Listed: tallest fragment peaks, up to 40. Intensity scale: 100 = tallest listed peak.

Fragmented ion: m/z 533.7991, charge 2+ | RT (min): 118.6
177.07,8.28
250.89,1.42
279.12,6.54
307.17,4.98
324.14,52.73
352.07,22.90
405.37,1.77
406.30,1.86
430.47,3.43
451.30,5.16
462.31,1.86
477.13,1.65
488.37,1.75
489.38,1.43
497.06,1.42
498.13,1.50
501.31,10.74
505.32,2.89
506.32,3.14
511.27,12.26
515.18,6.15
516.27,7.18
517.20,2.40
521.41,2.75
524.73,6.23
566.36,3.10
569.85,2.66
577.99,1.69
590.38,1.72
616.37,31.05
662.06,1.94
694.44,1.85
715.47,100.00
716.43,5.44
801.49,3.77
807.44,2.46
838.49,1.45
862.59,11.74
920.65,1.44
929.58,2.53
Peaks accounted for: 430.47 = y4 | 501.31 = y5 | 616.37 = y6 | 715.47 = y7 | 862.59 = y8 | 352.07 = b2 | 451.30 = b3 | 566.36 = b4 | 807.44 = b7 | 177.07 = a1 | 324.14 = a2 | 524.73 = parent-18^2 | 716.43 = y7 isotope
Rank 1: (+57.02)-FFVDAGLIK [fairly high, 85%]
Modifications: carbamidomethylation on the N-terminus
Backbone bonds with an ion: 6 of 8
Observed mass: 1065.584 Da

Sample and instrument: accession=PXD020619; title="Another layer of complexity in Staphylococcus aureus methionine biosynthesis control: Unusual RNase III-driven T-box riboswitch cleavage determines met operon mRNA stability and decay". Species: Staphylococcus aureus subsp. aureus str. Newman. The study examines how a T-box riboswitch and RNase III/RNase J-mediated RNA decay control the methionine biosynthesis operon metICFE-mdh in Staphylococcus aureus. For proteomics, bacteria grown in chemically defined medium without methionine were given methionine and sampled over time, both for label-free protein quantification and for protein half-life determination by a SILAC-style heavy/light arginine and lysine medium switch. Sample conditions: strain: Newman; material: cells; medium: chemically defined medium without methionine; treatment: methionine addition after methionine deprivation; dose: 10 mM methionine; time: 240 min after methionine addition; method: Orbitrap Elite, label-free. Protease used: trypsin. Fragmentation | CID. Expect fragment mass errors of up to 0.5 m/z.